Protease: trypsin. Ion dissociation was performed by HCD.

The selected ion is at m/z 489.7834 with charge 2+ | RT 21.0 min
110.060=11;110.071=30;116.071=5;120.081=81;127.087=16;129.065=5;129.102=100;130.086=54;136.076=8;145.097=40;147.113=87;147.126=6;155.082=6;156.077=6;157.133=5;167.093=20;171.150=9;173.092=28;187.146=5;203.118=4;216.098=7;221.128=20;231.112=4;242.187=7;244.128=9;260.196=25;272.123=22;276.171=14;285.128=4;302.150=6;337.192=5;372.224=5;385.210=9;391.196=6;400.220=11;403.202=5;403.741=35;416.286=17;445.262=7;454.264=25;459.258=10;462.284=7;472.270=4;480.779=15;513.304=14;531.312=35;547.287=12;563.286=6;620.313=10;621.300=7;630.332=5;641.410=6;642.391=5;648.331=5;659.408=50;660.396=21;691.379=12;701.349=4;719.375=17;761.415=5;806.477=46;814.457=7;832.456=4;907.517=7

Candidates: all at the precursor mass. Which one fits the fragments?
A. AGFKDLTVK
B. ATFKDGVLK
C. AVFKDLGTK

B. b and y ions matched in the spectrum: 5 for A, 13 for B and 4 for C.

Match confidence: 99%
Peak annotations:
120.081	imm(F)
129.102	y1-H2O
130.086	y1-NH3
145.097	a2
147.113	y1
155.082	b2-H2O
173.092	b2
242.187	y2-H2O
244.128	KD internal
260.196	y2
272.123	DGV internal
276.171	FK internal
302.150	b3-H2O
385.210	DGVL internal
391.196	FKD internal
400.220	KDGV internal
403.741	y7(2+)
416.286	y4
445.262	y8-H2O(2+)
454.264	y8(2+)
480.779	precursor-H2O(2+)
513.304	y5-H2O
531.312	y5
563.286	b5
659.408	y6
691.379	a7
719.375	b7
806.477	y7
832.456	b8
907.517	y8